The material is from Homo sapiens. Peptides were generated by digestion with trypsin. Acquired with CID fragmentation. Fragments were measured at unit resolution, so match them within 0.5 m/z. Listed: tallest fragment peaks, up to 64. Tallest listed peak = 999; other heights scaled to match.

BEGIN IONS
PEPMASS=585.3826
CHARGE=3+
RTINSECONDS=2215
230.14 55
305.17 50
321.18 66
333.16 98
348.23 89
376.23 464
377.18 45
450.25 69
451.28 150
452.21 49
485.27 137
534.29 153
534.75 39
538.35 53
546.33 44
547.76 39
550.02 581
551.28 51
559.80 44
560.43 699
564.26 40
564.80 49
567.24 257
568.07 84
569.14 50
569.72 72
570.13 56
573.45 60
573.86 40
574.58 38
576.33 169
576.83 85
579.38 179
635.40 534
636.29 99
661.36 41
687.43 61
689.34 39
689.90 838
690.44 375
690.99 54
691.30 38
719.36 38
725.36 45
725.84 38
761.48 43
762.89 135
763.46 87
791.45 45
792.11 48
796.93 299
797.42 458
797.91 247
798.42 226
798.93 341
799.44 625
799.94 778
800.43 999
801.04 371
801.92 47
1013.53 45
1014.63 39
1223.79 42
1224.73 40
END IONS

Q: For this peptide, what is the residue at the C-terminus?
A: That is lysine (K).

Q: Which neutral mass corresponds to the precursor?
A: The m/z less the proton mass (1.00728), all multiplied by 3, is 1753.126 Da.

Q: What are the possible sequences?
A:
#1 (tmtpro)-APLTK(tmtpro)PSK(tmtpro): 0.98

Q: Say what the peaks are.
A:
ion	m/z
a1	348.23
b1	376.23
b1 M+1	377.18
y1	451.28
y1 M+1	452.21
y4(2+)	534.29
y2	538.35
b5(2+)	560.43
y5-17(2+) or y5-18(2+)	576.33
precursor-18(3+)	579.38
y3	635.40
y3 M+1	636.29
b4	687.43
y7(2+)	689.90